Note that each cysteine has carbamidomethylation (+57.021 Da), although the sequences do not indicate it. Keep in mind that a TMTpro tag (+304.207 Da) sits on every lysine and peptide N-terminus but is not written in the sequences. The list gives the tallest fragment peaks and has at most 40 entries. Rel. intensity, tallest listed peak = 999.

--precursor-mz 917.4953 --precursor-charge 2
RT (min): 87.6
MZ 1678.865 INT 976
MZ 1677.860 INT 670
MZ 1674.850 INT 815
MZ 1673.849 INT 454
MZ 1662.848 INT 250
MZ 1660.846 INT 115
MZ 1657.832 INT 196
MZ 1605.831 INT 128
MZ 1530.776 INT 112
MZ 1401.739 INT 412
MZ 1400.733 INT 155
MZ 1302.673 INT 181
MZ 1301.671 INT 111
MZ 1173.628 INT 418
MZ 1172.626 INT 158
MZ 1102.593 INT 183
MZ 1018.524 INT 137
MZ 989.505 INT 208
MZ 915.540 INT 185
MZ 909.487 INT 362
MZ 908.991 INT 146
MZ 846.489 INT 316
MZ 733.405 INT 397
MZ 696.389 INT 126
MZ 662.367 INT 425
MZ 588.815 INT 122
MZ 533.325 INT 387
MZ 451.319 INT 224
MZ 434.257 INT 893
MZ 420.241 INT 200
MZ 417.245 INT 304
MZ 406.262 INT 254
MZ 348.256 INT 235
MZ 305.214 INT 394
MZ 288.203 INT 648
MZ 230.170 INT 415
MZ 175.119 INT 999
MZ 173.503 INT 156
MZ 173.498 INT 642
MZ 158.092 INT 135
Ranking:
  EVEALNNTLEELR 99%
Modified residues: only the fixed ones
Calculated mass: 1832.9804 Da
Precursor mass error: -2.4 ppm
Backbone bonds with an ion: 8 of 12
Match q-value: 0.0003
Observed mass: 1832.976 Da
Assignments:
175.119 y1
288.203 y2
417.245 y3
1172.626 y10
1301.671 y11
1400.733 y12
434.257 b1
533.325 b2
662.367 b3
733.405 b4
846.489 b5
158.092 y1-NH3
406.262 a1
908.991 p-NH3²⁺
305.214 cleaved tag

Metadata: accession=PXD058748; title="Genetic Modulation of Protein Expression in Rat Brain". Organism(s): Rattus norvegicus. Sample details: material: whole brain. Protein digestion was performed with trypsin. How were the spectra acquired? On Orbitrap Fusion, using HCD.